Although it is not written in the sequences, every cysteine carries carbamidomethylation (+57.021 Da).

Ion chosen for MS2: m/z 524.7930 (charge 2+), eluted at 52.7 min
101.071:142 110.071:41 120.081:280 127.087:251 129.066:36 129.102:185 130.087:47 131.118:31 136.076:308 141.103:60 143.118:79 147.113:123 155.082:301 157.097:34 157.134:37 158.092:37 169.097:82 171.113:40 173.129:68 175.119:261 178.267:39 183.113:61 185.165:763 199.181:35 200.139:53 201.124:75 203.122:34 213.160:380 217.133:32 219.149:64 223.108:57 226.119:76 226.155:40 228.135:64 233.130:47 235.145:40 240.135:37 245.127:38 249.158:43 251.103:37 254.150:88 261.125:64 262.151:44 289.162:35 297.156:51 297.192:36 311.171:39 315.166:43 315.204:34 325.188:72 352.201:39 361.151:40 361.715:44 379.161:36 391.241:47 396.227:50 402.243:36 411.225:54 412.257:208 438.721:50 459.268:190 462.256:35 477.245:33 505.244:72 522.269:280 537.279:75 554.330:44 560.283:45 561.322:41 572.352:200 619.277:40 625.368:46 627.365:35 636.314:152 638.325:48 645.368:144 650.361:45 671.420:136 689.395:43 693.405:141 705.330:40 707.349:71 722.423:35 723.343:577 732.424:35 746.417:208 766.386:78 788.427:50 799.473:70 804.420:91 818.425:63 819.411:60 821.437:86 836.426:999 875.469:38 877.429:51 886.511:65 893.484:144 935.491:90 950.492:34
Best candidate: LVISNPYSR
Match confidence: very strong
Modifications: none | Calculated monoisotopic mass: 1047.5713 Da | Precursor mass error: +0.1 ppm | Matched intensity: 44% | From protein: DDB1- and CUL4-associated factor 6 (DCAF6, Q58WW2) | Location: 75-83 | Species: Homo sapiens | Neutral mass: 1047.571 Da | Stretches of unproven order: P6-Y7
Peak labels: 175.119 = y1; 262.151 = y2; 522.269 = y4; 636.314 = y5; 723.343 = y6; 836.426 = y7; 935.491 = y8; 213.160 = b2; 158.092 = y1-17; 245.127 = y2-17; 505.244 = y4-17; 705.330 = y6-18; 185.165 = a2; 173.129 = internal-IS-28; 183.113 = internal-IS-18; 201.124 = internal-IS; 223.108 = internal-YS-28; 233.130 = internal-PY-28; 251.103 = internal-YS; 261.125 = internal-PY; 297.156 = internal-ISN-18; 315.166 = internal-ISN; 136.076 = imm Y

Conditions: The sample derives from Homo sapiens. Cleavage enzyme: trypsin. MS2 spectra: HCD, acquired on Orbitrap Fusion Lumos.